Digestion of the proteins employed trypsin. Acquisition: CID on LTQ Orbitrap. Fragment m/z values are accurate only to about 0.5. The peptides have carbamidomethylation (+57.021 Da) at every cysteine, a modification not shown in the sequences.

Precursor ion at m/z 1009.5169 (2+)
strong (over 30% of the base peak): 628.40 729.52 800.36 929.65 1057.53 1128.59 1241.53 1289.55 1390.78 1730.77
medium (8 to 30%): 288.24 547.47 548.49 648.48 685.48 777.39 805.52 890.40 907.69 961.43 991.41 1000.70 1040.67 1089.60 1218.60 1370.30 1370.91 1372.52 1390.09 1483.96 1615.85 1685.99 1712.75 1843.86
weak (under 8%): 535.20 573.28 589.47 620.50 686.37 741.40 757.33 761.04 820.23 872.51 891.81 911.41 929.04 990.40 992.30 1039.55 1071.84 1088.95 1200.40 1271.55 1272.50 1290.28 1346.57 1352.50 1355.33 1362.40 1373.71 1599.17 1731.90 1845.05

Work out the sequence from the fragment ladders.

From precursor m/z 1009.5169 and charge 2+, the neutral mass comes to 2017.019 Da.

We read the y series from the C-terminus, starting from water plus a proton (19.018):
y2 288.24: +269.22 = possibly L/I + R (order not shown)
y? 628.40: +340.16 = a gap, left open
y? 729.52: +101.12 = T
y? 800.36: +70.84 = A
y? 929.65: +129.29 = E
y? 1057.53: +127.88 = K/Q
y? 1128.59: +71.06 = A
y? 1241.53: +112.94 = L/I
y? 1370.91: +129.38 = E
y? 1483.96: +113.05 = L/I
y? 1685.99: +202.03 = possibly A + M, or D + S, or T + T (order not shown)
Between the last y ion and the whole peptide (MH+): 332.04 = a gap, left open

Starting from a proton (1.007), the b series reads from the N-terminus:
b? 535.20: +534.19 = a gap, left open
b? 648.48: +113.28 = L/I
b? 777.39: +128.91 = E
b? 890.40: +113.01 = L/I
b? 961.43: +71.03 = A
b? 1089.60: +128.17 = K/Q
b? 1218.60: +129.00 = E
b? 1289.55: +70.95 = A
b? 1390.78: +101.23 = T
b? 1615.85: +225.07 = possibly K/Q + P (order not shown)
b? 1730.77: +114.92 = D
b? 1843.86: +113.09 = L/I
Subtract the last b ion from the whole peptide (MH+, less water): 156.16 = R

From these steps alone: [332.04 Da][202.03 Da]LELA(K/Q)EAT[225.07 Da]DLR. I and L are not distinguished.

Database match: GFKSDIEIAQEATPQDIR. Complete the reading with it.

The gap of 332.04 is GFK, calculated 332.185.
The gap of 202.03 is SD, calculated 202.059.
The gap of 225.07 is PQ, calculated 225.111.
The whole peptide comes to 2017.012 Da, against 2017.019 measured.

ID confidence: 0.99
Fragment matches:
ion	m/z
y2	288.24
b5	535.20
a6	620.50
y5	628.40
b6	648.48
y6	729.52
b7	777.39
y7	800.36
b8-H2O	872.51
b8	890.40
y16++	907.69
y8-H2O	911.41
y8	929.65
b9	961.43
prec-H2O++	1000.70
y9-H2O	1039.55
y9	1057.53
b10	1089.60
y10	1128.59
b11-H2O	1200.40
b11	1218.60
y11	1241.53
b12-H2O	1271.55
b12-NH3	1272.50
b12	1289.55
y12-H2O	1352.50
y12	1370.91
b13-H2O	1372.52
b13	1390.78
y13	1483.96
b15	1615.85
y15	1685.99
b16-H2O	1712.75
b16	1730.77
b16 M+1	1731.90
b17	1843.86
b17 M+1	1845.05